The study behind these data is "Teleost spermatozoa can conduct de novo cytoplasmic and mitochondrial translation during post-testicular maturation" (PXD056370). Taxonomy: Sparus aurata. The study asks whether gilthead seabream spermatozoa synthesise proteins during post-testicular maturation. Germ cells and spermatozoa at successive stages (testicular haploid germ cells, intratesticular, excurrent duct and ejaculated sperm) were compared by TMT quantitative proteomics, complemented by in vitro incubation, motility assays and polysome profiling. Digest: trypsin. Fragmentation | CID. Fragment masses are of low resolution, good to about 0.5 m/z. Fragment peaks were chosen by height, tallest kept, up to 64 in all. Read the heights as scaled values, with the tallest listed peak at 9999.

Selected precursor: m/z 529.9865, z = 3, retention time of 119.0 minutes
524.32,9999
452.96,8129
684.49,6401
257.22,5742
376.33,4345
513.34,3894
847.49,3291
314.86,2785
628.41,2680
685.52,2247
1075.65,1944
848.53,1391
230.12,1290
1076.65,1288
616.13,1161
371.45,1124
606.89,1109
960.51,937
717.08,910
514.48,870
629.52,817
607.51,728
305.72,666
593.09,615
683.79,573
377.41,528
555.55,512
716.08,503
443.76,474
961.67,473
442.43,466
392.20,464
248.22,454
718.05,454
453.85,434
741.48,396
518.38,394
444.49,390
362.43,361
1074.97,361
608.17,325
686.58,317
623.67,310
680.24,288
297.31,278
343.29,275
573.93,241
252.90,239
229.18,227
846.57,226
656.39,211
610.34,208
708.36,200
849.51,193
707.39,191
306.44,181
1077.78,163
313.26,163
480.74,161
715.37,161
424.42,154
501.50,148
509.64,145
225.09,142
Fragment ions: y2++ (257.22), y3++ (314.86), b1 (343.29), y4++ (371.45), y1 (376.33), y1 13C (377.41), b2 (442.43), y5-H2O++ (443.76), y5++ (452.96), y2 (513.34), y2 13C (514.48), prec-H2O+++ (524.32), b3 (555.55), y7++ (573.93), b8++ (606.89), y3-H2O (610.34), y3 (628.41), y3 13C (629.52), b4 (684.49), b4 13C (685.52), y4 (741.48), b5 (847.49), b5 13C (848.53), b6 (960.51), b6 13C (961.67), b7 (1075.65), b7 13C (1076.65)
Plausible peptides:
1. [TMT6plex]-IVLEYLDHK[TMT6plex]: 99%
Modified residues: a TMT 6/10/11-plex tag on the N-terminus and a TMT 6/10/11-plex tag on K9 | Theoretical neutral mass: 1586.9438 Da | Share of listed intensity explained: 82% | Backbone bonds with an ion: 8 of 8 | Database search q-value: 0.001 | Taxon: Sparus aurata